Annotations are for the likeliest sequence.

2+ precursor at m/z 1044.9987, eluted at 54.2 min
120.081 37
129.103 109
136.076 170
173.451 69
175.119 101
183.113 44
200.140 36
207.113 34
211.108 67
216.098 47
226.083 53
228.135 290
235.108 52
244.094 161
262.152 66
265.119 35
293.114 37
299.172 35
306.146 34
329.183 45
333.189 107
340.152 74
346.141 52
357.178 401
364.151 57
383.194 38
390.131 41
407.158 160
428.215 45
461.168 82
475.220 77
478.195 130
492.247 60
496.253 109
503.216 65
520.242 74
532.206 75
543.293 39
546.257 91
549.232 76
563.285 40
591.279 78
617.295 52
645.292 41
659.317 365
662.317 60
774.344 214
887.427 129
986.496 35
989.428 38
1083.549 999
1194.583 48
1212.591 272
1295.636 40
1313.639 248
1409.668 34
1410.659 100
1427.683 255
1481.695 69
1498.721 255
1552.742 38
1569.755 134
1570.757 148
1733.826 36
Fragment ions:
  175.119 y1
  262.152 y2
  333.189 y3
  496.253 y4
  659.317 y5
  774.344 y6
  887.427 y7
  986.496 y8
  1083.549 y9
  1212.591 y10
  1313.639 y11
  1427.683 y12
  1498.721 y13
  1569.755 y14
  228.135 b2
  357.178 b3
  520.242 b4
  591.279 b5
  662.317 b6
  1194.583 y10-H2O
  1295.636 y11-H2O
  1409.668 y12-H2O
  1410.659 y12-NH3
  1481.695 y13-NH3
  1552.742 y14-NH3
  211.108 b2-NH3
  340.152 b3-NH3
  503.216 b4-NH3
  645.292 b6-NH3
  989.428 b9-NH3
  200.140 a2
  329.183 a3
  492.247 a4
  563.285 a5
  207.113 int(YA-CO)
  216.098 int(NT)
  226.083 int(NE-H2O)
  235.108 int(YA)
  244.094 int(NE)
  265.119 int(EY-CO)
  293.114 int(EY)
  306.146 int(YAA)
  346.141 int(EYA-H2O)
  364.151 int(EYA)
  407.158 int(NEY)
  478.195 int(NEYA)
  136.076 imm(Y)
  1570.757 y14 iso1
Candidate peptides:
* LNEYAANTEPVIDYYASR - 0.99
PTMs: none
Formula: C93H137N23O32
Precursor mass error: +1.4 ppm
Bond coverage: 16 of 17
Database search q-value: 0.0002
Precursor neutral mass: 2087.983 Da

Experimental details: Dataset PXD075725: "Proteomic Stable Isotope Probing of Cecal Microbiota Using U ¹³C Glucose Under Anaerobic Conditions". Enzyme used for proteolysis: trypsin. Fragmentation: HCD; instrument: Orbitrap Fusion Lumos.